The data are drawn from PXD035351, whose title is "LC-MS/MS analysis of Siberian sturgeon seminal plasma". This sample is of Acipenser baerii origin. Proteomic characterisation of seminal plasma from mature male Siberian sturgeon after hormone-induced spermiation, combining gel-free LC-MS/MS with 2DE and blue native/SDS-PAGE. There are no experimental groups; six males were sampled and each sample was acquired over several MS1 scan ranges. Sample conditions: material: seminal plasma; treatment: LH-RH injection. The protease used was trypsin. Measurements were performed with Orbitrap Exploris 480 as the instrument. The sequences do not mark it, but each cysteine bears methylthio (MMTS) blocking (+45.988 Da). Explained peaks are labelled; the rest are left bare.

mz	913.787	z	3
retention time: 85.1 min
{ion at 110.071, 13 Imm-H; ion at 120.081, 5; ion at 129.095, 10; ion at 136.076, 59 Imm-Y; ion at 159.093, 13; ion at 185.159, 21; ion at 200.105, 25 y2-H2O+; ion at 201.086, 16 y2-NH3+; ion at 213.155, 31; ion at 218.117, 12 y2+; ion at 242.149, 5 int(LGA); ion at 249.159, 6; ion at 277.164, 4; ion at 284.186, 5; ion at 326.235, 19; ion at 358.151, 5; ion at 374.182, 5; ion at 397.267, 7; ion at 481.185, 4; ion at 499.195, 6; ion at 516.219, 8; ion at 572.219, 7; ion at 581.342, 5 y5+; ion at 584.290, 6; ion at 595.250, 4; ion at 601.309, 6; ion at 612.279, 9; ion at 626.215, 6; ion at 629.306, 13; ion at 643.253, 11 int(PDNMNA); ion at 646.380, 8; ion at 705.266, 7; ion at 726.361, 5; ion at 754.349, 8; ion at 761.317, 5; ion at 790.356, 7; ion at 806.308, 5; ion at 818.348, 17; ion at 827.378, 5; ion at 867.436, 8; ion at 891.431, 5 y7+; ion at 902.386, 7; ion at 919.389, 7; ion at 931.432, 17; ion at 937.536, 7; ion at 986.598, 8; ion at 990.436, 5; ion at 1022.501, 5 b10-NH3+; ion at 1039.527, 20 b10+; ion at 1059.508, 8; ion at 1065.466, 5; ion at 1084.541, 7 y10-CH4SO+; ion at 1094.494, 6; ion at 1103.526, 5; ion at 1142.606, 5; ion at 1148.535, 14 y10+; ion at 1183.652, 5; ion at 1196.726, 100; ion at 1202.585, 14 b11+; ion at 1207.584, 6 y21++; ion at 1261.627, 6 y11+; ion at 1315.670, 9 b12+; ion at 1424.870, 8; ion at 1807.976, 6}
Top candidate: LVLAPDNMNAYLYLGAEYM[+15.9949]HIIQA (fairly confident)
Formula: C125H191N29O36S2
Calculated mass: 2738.3448 Da
Matched intensity: 33%
Cleavages seen: 9 of 23
Cleavage: one end was not made by the enzyme
Residues the ladder does not order: L1-L3, A4-A10, G15-E17, Y18-M19, H20-I22, Q23-A24